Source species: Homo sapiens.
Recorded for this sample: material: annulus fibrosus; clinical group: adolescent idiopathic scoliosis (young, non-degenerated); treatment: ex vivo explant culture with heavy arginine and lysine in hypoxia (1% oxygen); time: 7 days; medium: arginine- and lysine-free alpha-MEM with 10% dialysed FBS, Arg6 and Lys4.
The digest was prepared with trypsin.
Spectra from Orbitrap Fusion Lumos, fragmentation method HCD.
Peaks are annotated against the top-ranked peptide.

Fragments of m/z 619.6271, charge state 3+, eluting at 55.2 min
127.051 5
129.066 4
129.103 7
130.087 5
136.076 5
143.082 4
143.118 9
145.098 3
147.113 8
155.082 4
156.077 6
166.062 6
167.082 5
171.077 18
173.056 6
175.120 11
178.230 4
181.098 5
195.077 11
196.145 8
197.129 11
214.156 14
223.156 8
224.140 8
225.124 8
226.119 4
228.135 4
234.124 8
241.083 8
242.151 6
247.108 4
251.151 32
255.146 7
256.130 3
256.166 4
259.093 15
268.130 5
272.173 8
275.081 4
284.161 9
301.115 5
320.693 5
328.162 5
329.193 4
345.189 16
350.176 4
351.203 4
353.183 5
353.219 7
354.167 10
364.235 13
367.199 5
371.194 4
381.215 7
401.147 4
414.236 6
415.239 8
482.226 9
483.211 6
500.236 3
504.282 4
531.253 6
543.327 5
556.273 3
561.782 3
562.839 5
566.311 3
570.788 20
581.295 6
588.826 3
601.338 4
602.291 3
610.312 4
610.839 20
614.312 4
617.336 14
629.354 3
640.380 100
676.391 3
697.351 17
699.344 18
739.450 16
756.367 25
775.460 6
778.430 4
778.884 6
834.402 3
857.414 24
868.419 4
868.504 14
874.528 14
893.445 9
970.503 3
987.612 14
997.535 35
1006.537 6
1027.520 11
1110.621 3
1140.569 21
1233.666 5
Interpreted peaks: y1 at 147.113, y3 at 381.215, y7 at 778.430, y8 at 893.445, y9 at 1006.537, y11^2 at 588.826, y12 at 1233.666, y12^2 at 617.336, y13^2 at 697.351, y14^2 at 778.884, b2 at 173.056, b3 at 301.115, y1-H2O at 129.103, y1-NH3 at 130.087, y15-NH3^2 at 834.402, Imm-Y at 136.076
Rank 1: GDQYC[+57.0215]GGLLDRPSGSFK (90%)
Modifications: carbamidomethylation on C5 | Formula: C79H121N23O27S | Calculated monoisotopic mass: 1855.8523 Da | Precursor error: +3.9 ppm | Intensity explained: 12% | Backbone bonds with an ion: 10 of 16 | From protein: Procollagen C-endopeptidase enhancer 2 (PCOLCE2, Q9UKZ9) | Species: Homo sapiens | Observed mass: 1855.859 Da | Stretches of unproven order: G1-D2, G7-L8, R11-G14, S15-F16